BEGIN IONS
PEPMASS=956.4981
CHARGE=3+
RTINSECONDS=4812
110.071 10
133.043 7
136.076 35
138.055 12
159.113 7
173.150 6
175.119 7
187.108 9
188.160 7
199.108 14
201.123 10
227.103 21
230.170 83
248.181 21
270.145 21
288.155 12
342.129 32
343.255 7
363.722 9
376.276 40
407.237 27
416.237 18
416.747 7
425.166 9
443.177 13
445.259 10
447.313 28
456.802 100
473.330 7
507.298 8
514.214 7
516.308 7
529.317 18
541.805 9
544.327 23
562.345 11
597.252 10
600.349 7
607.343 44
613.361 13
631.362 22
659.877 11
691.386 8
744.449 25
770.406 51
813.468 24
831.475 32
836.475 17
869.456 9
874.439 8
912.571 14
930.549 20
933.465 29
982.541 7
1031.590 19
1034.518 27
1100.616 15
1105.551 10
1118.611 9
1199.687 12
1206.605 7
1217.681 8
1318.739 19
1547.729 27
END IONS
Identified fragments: 376.276 [y(1) +K(tmt)], 447.313 [y(2) +A], 607.343 [y(3) +C(cam)], 770.406 [y(4) +Y], 933.465 [y(5) +Y], 1034.518 [y(6) +T], 1105.551 [y(7) +A], 1206.605 [y(8) +T], 445.259 [b(2) +(tmt)-SQ], 544.327 [b(3) +V], 631.362 [b(4) +S], 744.449 [b(5) +L], 831.475 [b(6) +S], 930.549 [b(7) +V], 813.468 [b(6)-H2O], 270.145 [internal SLS-H2O], 288.155 [internal SLS], 133.043 [imm C(cam)], 136.076 [imm Y], 230.170 [whole tag]
Possible identities:
1. (tmt)-SQVSLSVSSVTLEDTATYYC(cam)AK(tmt) (confident)
Modified residues: a TMT 6/10/11-plex tag on the N-terminus, carbamidomethylation on C20 and a TMT 6/10/11-plex tag on K22; Molecular formula: C119[13C]8H205N27[15N]2O43S; Theoretical neutral mass: 2866.4676 Da; Error: +1.7 ppm; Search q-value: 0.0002; Source protein: Ig heavy chain variable region (A0A6B9SDY5); Protein's organism: Bos taurus; Observed mass: 2866.472 Da; Order not fixed by the main ion series: S1-Q2, S8-D14

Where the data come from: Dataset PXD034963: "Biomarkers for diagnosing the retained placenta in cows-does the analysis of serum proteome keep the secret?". Origin (species): Bos taurus. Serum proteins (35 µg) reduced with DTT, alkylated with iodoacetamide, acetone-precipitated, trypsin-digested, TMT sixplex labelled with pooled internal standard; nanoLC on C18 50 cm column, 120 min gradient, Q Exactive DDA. Recorded for this sample: material: serum; time: 12-24 h after calving; mixed groups: retained placenta and physiologic puerperium samples plus pooled internal standard. Digestion: trypsin. Run on Q Exactive.